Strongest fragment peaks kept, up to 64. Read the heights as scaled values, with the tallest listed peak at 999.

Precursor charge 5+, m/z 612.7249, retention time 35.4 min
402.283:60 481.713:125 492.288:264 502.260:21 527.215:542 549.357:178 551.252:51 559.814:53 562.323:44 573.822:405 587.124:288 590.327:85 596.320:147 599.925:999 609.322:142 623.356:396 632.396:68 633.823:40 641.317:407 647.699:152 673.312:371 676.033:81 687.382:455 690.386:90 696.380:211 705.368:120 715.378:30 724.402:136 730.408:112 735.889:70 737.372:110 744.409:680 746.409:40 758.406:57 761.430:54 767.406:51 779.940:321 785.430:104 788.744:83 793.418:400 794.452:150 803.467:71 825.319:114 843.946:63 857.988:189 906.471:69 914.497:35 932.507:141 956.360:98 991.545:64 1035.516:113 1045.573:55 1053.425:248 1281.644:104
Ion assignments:
402.28  y3
549.36  y4
696.38  y5
673.31  y10^2+
737.37  y11^2+
991.55  y23^3+
492.29  b8^2+
573.82  b9^2+
623.36  b10^2+
687.38  b11^2+
744.41  b12^2+
857.99  b14^2+
647.70  b16^3+
788.74  b19^3+
632.40  y5-CH4SO
761.43  y6-CH4SO
1281.64  y10-CH4SO
705.37  y11-CH4SO^2+
724.40  b6-NH3
735.89  b12-NH3^2+
785.43  b13-NH3^2+
599.93  p-CH4SO^5+
609.32  p-NH3^5+
Match: SRRDILLEYVQNVKPEFM[+15.9949]EM[+15.9949]FVKR
Conf.: high
Next best: -
PTMs: oxidation on M18 and oxidation on M20
Molecular formula: C136H219N37O39S2
Theoretical neutral mass: 3058.5732 Da
Precursor error: +4.9 ppm
Intensity explained: 57%
Cleavages seen: 12 of 23
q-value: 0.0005
Observed mass: 3058.588 Da

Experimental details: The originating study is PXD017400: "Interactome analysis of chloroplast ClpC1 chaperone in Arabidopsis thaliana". Organism: Arabidopsis thaliana. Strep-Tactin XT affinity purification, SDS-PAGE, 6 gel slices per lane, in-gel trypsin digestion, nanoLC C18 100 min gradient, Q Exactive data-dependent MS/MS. The sample: material: rosette leaf, StrepTactin affinity eluate. Peptides were generated by digestion with trypsin. The instrument was Q Exactive.